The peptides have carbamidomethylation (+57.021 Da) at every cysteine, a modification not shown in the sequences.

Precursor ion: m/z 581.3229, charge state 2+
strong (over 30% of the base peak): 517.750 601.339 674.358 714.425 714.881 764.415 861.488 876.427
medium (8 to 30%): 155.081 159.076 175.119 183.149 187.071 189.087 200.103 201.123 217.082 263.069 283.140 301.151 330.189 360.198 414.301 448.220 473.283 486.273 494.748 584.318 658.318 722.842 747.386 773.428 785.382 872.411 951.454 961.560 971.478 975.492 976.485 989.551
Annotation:
y1 175.119
y3 360.198
y4 473.283
y5 601.339
y6 714.425
y7 861.488
y8 989.551
b3 301.151
b4 448.220
y5-NH3 584.318
b2-H2O 155.081
b3-H2O 283.140
Assignment: ATQFIQLANR
Confidence: confident, 99%
PTMs: none
Calculated mass: 1160.6302 Da
Bonds covered: 7 of 9
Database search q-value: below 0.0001
Protein's organism: Mycobacterium tuberculosis
Order not shown by the fragments: A1-T2, A8-N9
Likely co-fragmented peptide: SEVGDRVEVVGGNVATR/3 at m/z 581.97, with b2 217.082, y7 674.358, y8 773.428, b8 872.411, b9 971.478

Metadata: The sample was obtained from Mycobacterium tuberculosis H37Rv. Cleavage enzyme: trypsin. Instrument for these spectra: Orbitrap Eclipse.